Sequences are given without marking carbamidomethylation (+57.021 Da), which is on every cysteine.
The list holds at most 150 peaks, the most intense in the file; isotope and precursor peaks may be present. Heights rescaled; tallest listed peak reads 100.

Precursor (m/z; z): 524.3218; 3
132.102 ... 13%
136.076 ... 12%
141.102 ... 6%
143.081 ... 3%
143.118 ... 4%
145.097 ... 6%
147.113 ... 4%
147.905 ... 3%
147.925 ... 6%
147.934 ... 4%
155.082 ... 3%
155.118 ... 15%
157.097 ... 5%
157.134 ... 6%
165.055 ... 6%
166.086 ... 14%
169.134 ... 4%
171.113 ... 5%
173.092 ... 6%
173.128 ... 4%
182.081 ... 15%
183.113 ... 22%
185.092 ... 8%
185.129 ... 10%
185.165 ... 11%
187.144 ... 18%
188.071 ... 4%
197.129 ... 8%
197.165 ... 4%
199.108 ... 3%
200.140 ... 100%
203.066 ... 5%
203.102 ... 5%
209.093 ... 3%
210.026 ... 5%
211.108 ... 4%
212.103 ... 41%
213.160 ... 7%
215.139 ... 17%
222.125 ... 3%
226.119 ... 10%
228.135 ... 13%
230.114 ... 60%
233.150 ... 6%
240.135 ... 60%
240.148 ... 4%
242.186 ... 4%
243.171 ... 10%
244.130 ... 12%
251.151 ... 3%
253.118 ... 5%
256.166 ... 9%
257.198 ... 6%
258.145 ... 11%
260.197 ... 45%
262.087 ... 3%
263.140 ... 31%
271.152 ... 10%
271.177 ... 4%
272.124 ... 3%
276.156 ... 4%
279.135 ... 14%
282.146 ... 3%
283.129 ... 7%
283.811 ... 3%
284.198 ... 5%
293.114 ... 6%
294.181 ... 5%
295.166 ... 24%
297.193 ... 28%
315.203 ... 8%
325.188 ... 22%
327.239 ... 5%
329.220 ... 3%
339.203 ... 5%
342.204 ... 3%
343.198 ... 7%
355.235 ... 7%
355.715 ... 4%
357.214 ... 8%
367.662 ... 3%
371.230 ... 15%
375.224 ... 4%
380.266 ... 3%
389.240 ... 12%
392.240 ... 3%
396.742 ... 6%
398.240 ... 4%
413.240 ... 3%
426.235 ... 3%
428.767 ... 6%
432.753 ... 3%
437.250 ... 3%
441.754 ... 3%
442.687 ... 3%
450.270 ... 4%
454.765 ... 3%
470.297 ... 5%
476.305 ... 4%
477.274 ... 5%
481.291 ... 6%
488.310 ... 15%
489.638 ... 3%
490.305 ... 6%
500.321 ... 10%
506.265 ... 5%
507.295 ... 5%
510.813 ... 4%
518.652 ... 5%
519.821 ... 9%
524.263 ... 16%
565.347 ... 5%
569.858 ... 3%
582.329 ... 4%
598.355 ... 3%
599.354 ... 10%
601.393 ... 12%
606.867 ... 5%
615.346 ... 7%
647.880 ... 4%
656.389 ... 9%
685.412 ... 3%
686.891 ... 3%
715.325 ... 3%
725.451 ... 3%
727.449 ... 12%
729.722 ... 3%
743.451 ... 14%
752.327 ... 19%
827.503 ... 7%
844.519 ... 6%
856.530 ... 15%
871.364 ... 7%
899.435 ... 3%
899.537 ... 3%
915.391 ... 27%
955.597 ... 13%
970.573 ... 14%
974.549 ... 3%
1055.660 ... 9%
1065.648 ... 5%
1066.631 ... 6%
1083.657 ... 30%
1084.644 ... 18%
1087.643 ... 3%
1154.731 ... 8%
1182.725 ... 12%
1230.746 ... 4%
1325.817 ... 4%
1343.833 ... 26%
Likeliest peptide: NIKKDKTAALVEKL, probability 99%
Mods: none
Chemical formula: C70H127N19O21
Monoisotopic mass: 1569.9454 Da
Cleavages seen: 10 of 13
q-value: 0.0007
Source protein: Elongation factor 2 (eef-2, P29691)
Species: Caenorhabditis elegans
Assigned peaks: y(1) 132.102, y(2) 260.197, y(3) 389.240, y(4) 488.310, y(5) 601.393, y(8) 844.519, y(10) 1087.643, y(12) 1343.833, b(2) 228.135, b(5) 599.354, b(6) 727.449, b(8) 899.537, b(8) 2+ 450.270, b(9) 970.573, b(10) 1083.657, b(11) 1182.725, b(12) 2+ 656.389, y(2)-H2O 242.186, y(2)-NH3 243.171, y(3)-H2O 371.230, y(4)-H2O 470.297, y(7)-H2O 725.451, y(12)-H2O 1325.817, b(2)-NH3 211.108, b(3)-NH3 339.203, b(5)-NH3 582.329, b(6)-NH3 2+ 355.715, b(8)-NH3 2+ 441.754, b(9)-NH3 2+ 477.274, b(10)-H2O 1065.648, b(10)-NH3 1066.631, b(12)-NH3 2+ 647.880, a(2) 200.140, a(10) 1055.660, a(11) 1154.731, prec-NH3 3+ 518.652, int TAA-H2O 226.119, int TAA 244.130, int AAL 256.166, int ALV 284.198, int LVE 342.204, int AALV 355.235, int VEK 357.214, int ALVE 413.240, int KKDK 500.321

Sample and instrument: Taxon: Caenorhabditis elegans. Sample conditions: strain: syp-4::ha(ie29); gfp::cosa-1(meIs8); genotype: HA-tagged SYP-4, GFP-tagged COSA-1; material: meiotic nuclei from germline; time: young adult (48 hours after L1); medium: peptone-enriched nematode growth medium with E. coli OP50; treatment: bait: anti-HA antibody (SYP-4::HA); extract: anti-HA immunoprecipitation, in-gel digestion. Peptides were generated by digestion with chymotrypsin.